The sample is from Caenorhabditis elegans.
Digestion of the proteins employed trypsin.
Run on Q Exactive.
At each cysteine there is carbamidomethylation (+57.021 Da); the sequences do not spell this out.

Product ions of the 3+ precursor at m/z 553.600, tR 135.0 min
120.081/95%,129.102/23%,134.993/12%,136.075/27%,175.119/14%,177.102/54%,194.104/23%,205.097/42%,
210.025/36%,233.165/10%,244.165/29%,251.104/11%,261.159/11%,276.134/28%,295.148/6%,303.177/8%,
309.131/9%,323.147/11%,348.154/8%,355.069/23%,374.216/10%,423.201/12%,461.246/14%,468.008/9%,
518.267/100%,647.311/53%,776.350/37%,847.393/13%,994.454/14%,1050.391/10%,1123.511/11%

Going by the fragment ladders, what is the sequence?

Precursor record: m/z 553.600 | charge 3+ | neutral mass 1657.778 Da.

y ions read from the C-terminal end; the starting point is water plus a proton (19.018):
y1 175.119: +156.101 = R
y2 303.177: +128.058 = Q
y3 374.216: +71.039 = A
y4 461.246: +87.030 = S
y5 518.267: +57.021 = G
y6 647.311: +129.044 = E
y7 776.350: +129.039 = E
y8 847.393: +71.043 = A
y9 994.454: +147.061 = F
y10 1123.511: +129.057 = E
Step from the final y ion to the whole peptide (MH+): 535.27 = a gap of unknown composition

b ladder, starting at 1.007 for a proton, read from the N-terminus:
b2 205.097: +204.090 = a mass that would fit F + G
b3 276.134: +71.037 = A
b4 423.201: +147.067 = F

b 423.201 plus y 1123.511 differs from the neutral mass plus two protons by 113.08 = L/I

Result: (204.090 Da)AFLEFAEEGSAQR, incomplete where a mass is shown. Mass does not tell L from I, so L stands for either.

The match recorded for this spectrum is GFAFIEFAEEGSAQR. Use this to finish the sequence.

GF accounts for the 204.090 gap (calc. 204.090).
Total: 1657.774 Da calculated, 1657.778 Da from the precursor.

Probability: 99%
Peak annotations: 518.267 [y5], 120.081 [immonium F], 177.102 [a2], 647.311 [y6], 205.097 [b2], 776.350 [y7], 276.134 [b3], 175.119 [y1], 461.246 [y4], 994.454 [y9], 847.393 [y8], 423.201 [b4], 261.159 [FI internal], 1123.511 [y10], 374.216 [y3], 233.165 [FI-CO internal], 303.177 [y2], 348.154 [EFA internal]